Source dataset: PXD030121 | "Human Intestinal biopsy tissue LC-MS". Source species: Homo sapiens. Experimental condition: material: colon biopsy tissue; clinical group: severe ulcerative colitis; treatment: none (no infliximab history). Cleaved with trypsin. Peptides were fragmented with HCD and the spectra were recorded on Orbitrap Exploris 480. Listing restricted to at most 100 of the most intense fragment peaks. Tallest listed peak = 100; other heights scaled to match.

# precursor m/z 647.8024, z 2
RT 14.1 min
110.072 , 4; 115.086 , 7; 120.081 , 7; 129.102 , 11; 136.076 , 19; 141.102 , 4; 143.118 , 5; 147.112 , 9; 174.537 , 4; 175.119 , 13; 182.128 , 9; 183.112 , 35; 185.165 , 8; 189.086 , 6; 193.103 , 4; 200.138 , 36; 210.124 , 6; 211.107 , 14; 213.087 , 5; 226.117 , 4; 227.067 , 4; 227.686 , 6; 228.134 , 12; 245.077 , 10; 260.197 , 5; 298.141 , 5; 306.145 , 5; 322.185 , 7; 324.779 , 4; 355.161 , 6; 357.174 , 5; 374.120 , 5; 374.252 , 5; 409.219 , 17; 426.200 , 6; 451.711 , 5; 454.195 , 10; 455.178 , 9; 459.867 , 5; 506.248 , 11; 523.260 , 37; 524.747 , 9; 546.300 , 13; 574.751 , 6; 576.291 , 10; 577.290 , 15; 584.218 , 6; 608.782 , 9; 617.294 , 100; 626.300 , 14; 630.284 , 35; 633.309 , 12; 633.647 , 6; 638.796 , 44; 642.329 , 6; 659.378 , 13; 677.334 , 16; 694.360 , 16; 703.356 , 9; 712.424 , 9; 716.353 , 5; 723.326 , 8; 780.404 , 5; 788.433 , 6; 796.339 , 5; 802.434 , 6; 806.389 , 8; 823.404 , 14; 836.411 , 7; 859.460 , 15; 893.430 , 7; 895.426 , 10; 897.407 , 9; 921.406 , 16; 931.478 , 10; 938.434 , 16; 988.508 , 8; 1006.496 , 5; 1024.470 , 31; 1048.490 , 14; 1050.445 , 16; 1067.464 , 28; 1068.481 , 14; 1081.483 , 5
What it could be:
  QVEDEK[+43.0058]NSFR | 0.90
Mods: carbamylation on K6; Formula: C53H83N17O21; Mass error: -3.6 ppm; Backbone bonds with an ion: 8 of 9; Protein's organism: Homo sapiens; Order taken from the database: Q1-V2
Marked peaks: 120.08 = imm. F; 175.12 = y1; 200.14 = a2; 210.12 = b2-H2O; 211.11 = b2-NH3; 228.13 = b2; 322.19 = y2; 357.17 = b3; 374.12 = internal-EDE; 409.22 = y3; 454.20 = b4-H2O; 455.18 = b4-NH3; 523.26 = y4; 584.22 = b5-NH3; 638.80 = precursor-H2O 2+; 677.33 = y5-NH3; 694.36 = y5; 823.40 = y6; 921.41 = y7-NH3; 938.43 = y7; 1050.45 = y8-NH3; 1067.46 = y8